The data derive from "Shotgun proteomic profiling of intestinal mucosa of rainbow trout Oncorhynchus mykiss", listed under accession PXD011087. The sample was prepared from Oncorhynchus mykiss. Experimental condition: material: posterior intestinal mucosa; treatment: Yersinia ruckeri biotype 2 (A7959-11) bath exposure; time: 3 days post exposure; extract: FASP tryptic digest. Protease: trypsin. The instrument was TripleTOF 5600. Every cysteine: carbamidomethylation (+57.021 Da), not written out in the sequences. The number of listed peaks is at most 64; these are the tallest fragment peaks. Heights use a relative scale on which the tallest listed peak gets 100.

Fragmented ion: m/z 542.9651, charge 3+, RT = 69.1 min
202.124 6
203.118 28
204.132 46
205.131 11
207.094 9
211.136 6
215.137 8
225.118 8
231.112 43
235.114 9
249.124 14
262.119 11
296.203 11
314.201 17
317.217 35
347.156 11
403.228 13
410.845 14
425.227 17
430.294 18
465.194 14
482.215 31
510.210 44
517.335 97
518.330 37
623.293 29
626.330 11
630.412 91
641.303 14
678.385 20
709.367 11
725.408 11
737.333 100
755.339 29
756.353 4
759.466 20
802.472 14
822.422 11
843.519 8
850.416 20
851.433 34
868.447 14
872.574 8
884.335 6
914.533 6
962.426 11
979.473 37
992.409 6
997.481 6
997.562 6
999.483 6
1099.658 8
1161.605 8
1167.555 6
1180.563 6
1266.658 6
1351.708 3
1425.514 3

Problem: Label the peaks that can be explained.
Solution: y2 +GK 204.132, y3 +L 317.217, y4 +L 430.294, y5 +S 517.335, y6 +L 630.412, y7 +E 759.466, y10 +INL 1099.658, b5 641.303, b6 +N 755.339, b7 +L 868.447, b8 +E 997.481, b4-H2O 510.210, b5-H2O 623.293, b6-H2O 737.333, b7-H2O 850.416, b8-H2O 979.473, b10-NH3 1180.563, a2 249.124, internal FN 262.119

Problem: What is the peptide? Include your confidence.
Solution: EFNHINLELSLLGK
Est. probability: 99%